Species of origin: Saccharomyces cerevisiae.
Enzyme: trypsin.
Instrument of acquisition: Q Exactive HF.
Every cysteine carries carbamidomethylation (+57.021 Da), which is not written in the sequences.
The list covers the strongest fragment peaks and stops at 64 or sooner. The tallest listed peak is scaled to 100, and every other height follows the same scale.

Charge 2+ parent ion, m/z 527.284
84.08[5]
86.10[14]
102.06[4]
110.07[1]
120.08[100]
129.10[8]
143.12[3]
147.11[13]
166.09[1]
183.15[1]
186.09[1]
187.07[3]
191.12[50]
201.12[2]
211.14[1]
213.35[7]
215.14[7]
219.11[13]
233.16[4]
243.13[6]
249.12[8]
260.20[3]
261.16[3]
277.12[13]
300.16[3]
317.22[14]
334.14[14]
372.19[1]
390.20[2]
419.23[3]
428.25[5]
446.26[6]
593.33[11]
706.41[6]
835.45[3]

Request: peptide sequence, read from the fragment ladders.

The neutral mass calculated from the precursor m/z 527.284 and charge 2+ is 1052.553 Da.

y ladder as read from the C-terminus, with water plus a proton (19.018) as the base:
y1 147.11: +128.09 = K
y2 260.20: +113.09 = L/I
y3 317.22: +57.02 = G
y4 446.26: +129.04 = E
y5 593.33: +147.07 = F
y6 706.41: +113.08 = L/I
y7 835.45: +129.04 = E
Gap from the last y ion to MH+: 218.11 = tentatively A + F, order unknown

What the steps support is <218.11>ELFEGLK; they leave the rest open. L = Leu or Ile.

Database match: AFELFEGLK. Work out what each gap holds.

Gap 218.11 -> AF (218.106)
The whole peptide comes to 1052.554 Da, against 1052.553 measured.

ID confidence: 0.99
Peak labels: y1 at 147.11, y2 at 260.20, y3 at 317.22, y4 at 446.26, y5 at 593.33, y6 at 706.41, y7 at 835.45, b2 at 219.11, y1-H2O at 129.10, y4-H2O at 428.25, a2 at 191.12, internal-EG at 187.07, internal-EL-CO at 215.14, internal-LF-CO at 233.16, internal-EL at 243.13, internal-FE-CO at 249.12, internal-LF at 261.16, internal-FE at 277.12, internal-EGL at 300.16, internal-FEG at 334.14, internal-FEL-H2O at 372.19, internal-FEL at 390.20, immonium K-NH3 at 84.08, immonium L/I at 86.10, immonium E at 102.06, immonium F at 120.08